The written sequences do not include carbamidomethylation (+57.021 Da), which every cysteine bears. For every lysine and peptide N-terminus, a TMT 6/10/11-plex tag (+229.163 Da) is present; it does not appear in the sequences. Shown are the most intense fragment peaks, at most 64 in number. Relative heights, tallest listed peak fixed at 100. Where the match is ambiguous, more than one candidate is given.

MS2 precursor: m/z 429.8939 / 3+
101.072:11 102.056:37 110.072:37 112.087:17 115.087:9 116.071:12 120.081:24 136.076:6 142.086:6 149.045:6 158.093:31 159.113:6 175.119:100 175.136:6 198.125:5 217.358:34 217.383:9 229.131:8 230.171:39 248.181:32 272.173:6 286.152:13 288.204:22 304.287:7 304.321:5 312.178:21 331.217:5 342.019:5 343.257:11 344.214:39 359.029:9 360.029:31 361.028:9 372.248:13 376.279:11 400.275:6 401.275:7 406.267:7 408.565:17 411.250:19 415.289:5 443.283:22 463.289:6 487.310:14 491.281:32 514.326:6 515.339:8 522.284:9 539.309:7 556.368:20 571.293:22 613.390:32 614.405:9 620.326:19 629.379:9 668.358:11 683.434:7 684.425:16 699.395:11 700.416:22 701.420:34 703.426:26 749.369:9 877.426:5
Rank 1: NFEEQVHR
Probability: 99%
Monoisotopic mass: 1286.6570 Da
Error: +2.2 ppm
Share of listed intensity explained: 44%
Bonds covered: 7 of 7
Measured neutral mass: 1286.660 Da
Specificity: one end was not made by the enzyme
Order not fixed by the main ion series: none
Annotation: y1 at 175.119; whole tag at 230.171; b1 at 344.214; imm(E) at 102.056; imm(H) at 110.072; b2 at 491.281; y1-NH3 at 158.093; imm(F) at 120.081; y2 at 312.178; b3 at 620.326; y3 at 411.250; imm(R-NH3) at 112.087; imm(Q) at 101.072; y4-NH3 at 522.284; b4 at 749.369; y4 at 539.309; a2 at 463.289; b5 at 877.426

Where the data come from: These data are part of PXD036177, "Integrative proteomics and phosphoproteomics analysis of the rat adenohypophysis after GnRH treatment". Organism: Rattus norvegicus. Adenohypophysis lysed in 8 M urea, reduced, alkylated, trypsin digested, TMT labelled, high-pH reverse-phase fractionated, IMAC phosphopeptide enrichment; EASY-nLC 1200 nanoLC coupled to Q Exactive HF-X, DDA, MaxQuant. Sample conditions: material: adenohypophysis; multiplexed conditions: negative control and GnRH (gonadorelin) treated. For digestion, trypsin was used. Acquired with HCD fragmentation.